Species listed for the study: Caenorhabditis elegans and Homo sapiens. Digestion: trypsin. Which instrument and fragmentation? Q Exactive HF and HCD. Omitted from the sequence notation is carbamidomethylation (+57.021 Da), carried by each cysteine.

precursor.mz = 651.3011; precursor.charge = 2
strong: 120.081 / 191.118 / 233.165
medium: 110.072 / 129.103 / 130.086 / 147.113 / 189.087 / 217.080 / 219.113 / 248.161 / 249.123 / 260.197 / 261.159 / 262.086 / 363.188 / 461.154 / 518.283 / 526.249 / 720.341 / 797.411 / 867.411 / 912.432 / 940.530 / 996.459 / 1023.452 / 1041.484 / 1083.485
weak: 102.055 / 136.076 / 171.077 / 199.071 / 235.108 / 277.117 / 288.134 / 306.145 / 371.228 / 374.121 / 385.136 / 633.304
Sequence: AFSEFSDEELK [0.99]
Modified residues: none
Molecular formula: C58H84N12O22
Matched intensity: 71%
Cleavages seen: 8 of 10
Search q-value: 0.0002
Measured neutral mass: 1300.588 Da
Residues the ladder does not order: A1-F2
Fragment annotation: 102.055 imm(E) | 120.081 imm(F) | 129.103 y1-H2O | 130.086 y1-NH3 | 147.113 y1 | 189.087 int(SE-CO) | 191.118 a2 | 199.071 int(SE-H2O) | 217.080 int(SE) | 219.113 b2 | 235.108 int(FS) | 249.123 int(EF-CO) | 260.197 y2 | 277.117 int(EF) | 288.134 b3-H2O | 306.145 b3 | 371.228 y3-H2O | 374.121 int(DEE) | 461.154 int(SDEE) | 518.283 y4 | 633.304 y5 | 720.341 y6 | 867.411 y7 | 996.459 y8 | 1083.485 y9